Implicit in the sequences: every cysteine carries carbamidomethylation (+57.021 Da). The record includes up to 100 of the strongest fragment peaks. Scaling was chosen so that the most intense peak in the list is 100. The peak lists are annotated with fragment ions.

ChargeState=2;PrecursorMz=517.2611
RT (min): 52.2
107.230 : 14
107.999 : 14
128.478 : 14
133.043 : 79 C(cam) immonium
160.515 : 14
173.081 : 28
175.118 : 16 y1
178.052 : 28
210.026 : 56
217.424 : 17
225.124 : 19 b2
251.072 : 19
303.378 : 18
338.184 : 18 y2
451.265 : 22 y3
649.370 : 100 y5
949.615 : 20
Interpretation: [-17.0265]-QLCPTLYR (confidence 99%)
Modifications: cyclisation to pyroglutamate on the N-terminus
Chemical formula: C46H72N12O13S
Precursor error: +1.3 ppm
Share of listed intensity explained: 51%
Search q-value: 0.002
Neutral mass: 1032.508 Da
Residues whose order the peaks leave open: Q1-L2, P4-T5

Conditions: The digest was prepared with trypsin. Acquisition details: instrument Q Exactive, fragmentation HCD.